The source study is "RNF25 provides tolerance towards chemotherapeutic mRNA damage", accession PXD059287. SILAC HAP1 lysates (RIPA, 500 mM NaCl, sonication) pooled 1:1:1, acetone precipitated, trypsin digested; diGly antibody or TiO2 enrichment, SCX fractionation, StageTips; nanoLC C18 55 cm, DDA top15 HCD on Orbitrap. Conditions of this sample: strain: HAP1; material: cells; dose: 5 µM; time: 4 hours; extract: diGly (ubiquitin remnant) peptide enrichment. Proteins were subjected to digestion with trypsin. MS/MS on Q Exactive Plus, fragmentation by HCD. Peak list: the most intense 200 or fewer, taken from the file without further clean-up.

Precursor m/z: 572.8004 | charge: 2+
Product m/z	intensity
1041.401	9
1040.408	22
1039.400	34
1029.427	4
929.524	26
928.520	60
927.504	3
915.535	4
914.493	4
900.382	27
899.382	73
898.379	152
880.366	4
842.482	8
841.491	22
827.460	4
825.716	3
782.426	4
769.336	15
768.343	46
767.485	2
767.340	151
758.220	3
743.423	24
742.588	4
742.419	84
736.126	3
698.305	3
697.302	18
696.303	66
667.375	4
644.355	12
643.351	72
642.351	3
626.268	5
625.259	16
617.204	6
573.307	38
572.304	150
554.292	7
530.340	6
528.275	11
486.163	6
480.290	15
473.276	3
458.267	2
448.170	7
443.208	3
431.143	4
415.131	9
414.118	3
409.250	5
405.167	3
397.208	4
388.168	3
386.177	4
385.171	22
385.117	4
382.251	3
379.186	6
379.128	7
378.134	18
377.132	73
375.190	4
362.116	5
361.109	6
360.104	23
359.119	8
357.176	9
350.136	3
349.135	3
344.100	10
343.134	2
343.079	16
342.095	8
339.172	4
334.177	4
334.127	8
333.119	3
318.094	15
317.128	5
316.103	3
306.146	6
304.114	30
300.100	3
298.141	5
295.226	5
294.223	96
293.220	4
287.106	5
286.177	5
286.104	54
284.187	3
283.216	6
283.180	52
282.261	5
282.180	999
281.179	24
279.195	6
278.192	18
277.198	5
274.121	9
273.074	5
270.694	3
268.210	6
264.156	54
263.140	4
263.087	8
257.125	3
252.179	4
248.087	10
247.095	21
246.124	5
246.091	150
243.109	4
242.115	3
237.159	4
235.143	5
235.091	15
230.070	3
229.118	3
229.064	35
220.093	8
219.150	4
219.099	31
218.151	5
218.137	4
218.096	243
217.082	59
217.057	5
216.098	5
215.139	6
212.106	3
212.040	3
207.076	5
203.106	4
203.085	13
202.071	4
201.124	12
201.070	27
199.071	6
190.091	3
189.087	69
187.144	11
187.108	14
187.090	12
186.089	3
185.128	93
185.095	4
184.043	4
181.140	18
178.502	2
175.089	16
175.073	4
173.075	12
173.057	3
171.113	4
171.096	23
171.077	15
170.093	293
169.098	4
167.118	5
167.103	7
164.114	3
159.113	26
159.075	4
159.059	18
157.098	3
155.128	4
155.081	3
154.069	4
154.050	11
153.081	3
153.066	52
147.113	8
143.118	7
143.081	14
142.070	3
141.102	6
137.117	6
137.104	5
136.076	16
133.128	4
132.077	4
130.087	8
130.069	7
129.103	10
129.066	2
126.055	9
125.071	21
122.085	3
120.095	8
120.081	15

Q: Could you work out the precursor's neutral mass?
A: Subtract 1.00728 from the m/z and multiply the result by 2: 1143.586 Da.

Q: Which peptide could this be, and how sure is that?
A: SESVVYADIR(+6) - 99%

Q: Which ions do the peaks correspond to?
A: 136.076 [imm(Y)], 164.114 [y_1-NH3], 181.140 [y_1], 189.087 [a_2], 190.091 [a_2 iso1], 199.071 [b_2-H2O], 217.082 [b_2], 277.198 [y_2-NH3], 286.104 [b_3-H2O], 287.106 [b_3-H2O iso1], 294.223 [y_2], 295.226 [y_2 iso1], 304.114 [b_3], 385.171 [b_4-H2O], 386.177 [b_4-H2O iso1], 409.250 [y_3], 480.290 [y_4], 643.351 [y_5], 644.355 [y_5 iso1], 742.419 [y_6], 743.423 [y_6 iso1], 841.491 [y_7], 928.520 [y_8], 929.524 [y_8 iso1]

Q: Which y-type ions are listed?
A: y1, y2, y3, y4, y5, y6, y7 and y8.

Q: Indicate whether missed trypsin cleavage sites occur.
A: No missed cleavages.

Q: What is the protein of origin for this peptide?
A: Myelin protein zero-like protein 1 (MPZL1, O95297), residues 258 to 267.

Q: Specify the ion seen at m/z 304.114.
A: The peak at m/z 304.114 is b_3: the first 3 residues (SES), charge 1+.